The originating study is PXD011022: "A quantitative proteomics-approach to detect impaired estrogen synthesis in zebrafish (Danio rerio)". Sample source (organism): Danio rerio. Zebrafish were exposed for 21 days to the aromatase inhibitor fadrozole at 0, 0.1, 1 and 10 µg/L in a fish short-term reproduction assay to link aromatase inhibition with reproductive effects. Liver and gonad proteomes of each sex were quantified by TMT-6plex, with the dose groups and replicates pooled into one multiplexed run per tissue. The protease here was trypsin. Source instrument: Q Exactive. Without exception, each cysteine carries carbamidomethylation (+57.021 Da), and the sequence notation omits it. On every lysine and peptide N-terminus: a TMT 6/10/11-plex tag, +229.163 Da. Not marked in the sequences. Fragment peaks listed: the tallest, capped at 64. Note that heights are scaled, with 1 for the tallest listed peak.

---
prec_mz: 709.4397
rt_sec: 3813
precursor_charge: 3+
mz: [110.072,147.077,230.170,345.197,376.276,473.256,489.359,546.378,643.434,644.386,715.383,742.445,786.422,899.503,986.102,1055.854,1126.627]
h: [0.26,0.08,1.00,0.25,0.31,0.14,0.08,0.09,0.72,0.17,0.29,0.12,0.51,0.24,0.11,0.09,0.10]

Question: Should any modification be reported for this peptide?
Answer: Modifications to report: none.

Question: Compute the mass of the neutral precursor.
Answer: It comes to 2125.297 Da, via (m/z − 1.00728) × 3.

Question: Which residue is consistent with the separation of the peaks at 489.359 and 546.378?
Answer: Observed difference: 57.019. Matching residue: glycine (G). Residue mass: 57.021.

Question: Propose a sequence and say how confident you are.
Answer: DQIEAILNKPGLK - 0.99

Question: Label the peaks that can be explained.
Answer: 376.28 [y1]; 489.36 [y2]; 546.38 [y3]; 643.43 [y4]; 345.20 [b1]; 473.26 [b2]; 715.38 [b4]; 786.42 [b5]; 899.50 [b6]; 1126.63 [b8]; 742.45 [b9^2]; 230.17 [tag ion]

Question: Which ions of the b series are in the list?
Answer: b1, b2, b4, b5, b6, b8 and b9.

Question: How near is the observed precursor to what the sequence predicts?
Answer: m/z (calc) = 709.4433; error = -5.0 ppm.

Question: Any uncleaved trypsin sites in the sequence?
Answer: The peptide contains none.